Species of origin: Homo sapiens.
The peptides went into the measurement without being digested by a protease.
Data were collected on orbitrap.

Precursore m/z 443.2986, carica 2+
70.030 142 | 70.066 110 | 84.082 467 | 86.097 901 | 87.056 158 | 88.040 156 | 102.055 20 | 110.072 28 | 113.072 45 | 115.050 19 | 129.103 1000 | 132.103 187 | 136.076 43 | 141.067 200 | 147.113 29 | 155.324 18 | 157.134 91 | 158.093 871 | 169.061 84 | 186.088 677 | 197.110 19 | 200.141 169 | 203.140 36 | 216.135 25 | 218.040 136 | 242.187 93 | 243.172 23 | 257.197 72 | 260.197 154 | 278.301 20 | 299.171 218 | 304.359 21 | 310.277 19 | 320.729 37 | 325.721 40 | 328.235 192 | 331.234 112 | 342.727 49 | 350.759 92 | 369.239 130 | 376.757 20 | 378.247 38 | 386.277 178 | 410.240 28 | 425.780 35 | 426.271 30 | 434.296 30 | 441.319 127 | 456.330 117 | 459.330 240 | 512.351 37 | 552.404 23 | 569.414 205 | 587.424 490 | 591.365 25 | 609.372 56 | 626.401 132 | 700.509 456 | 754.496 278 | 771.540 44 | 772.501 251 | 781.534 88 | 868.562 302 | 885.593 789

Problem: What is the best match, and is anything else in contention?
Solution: NALKKAKL
Assignment confidence: almost certain, 99%

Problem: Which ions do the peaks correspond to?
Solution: 84.082 is immonium K-NH3, 86.097 is immonium L/I, 87.056 is a(1), 132.103 is y(1), 158.093 is a(2), 169.061 is b(2)-NH3, 186.088 is b(2), 200.141 is int KA, 242.187 is y(2)-H2O, 243.172 is y(2)-NH3, 257.197 is int KK, 260.197 is y(2), 299.171 is b(3), 328.235 is int KKA, 331.234 is y(3), 350.759 is y(6)^2, 369.239 is b(7)-NH3^2, 386.277 is y(7)^2, 410.240 is b(4)-NH3, 434.296 is precursor-H2O^2, 441.319 is y(4)-H2O, 456.330 is int KKAK, 459.330 is y(4), 587.424 is y(5), 609.372 is b(6)-NH3, 626.401 is b(6), 700.509 is y(6), 754.496 is b(7), 771.540 is y(7), 885.593 is precursor